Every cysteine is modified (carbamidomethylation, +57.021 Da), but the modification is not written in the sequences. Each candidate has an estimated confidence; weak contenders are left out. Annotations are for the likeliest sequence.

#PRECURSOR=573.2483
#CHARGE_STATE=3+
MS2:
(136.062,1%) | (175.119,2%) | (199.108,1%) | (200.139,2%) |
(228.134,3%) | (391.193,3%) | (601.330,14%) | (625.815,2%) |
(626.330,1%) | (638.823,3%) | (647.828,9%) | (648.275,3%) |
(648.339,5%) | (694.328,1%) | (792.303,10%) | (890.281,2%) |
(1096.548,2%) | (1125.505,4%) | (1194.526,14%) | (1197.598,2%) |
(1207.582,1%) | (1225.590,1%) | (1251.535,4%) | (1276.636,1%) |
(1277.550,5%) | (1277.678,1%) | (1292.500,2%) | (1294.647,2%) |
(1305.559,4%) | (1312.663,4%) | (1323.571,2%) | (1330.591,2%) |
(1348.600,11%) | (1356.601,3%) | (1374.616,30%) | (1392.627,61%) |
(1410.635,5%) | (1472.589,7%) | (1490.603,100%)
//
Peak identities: 175.119 -> y1+; 199.108 -> int PT; 200.139 -> a3+; 228.134 -> b3+; 391.193 -> y3+; 601.330 -> y5+; 1125.505 -> y9+; 1194.526 -> y10-H3PO4+; 1292.500 -> y10+; 1392.627 -> y12-H3PO4+; 1472.589 -> y12-H2O+; 1490.603 -> y12+
Sequences that fit:
- GGIPTS[+79.9663]SRNS[+79.9663]PISER: 0.50
- GGIPTSS[+79.9663]RNS[+79.9663]PISER: 0.25
- GGIPTS[+79.9663]S[+79.9663]RNSPISER: 0.10
Source protein: Membrane-associated guanylate kinase, WW and PDZ domain-containing protein 2-like (A0A913XPW5) | Protein's organism: Exaiptasia diaphana | Neutral mass: 1716.723 Da

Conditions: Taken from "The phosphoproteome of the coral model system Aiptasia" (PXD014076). The sample derives from Exaiptasia diaphana. Phosphoproteomics of the sea anemone Aiptasia comparing aposymbiotic (symbiont-free) and symbiotic anemones. Recorded for this sample: material: whole anemones; extract: TiO2 phosphopeptide enrichment after high pH fractionation. Protease for the digest: trypsin. Multiply charged fragments may be listed at their singly charged m/z, since the data were charge-deconvoluted.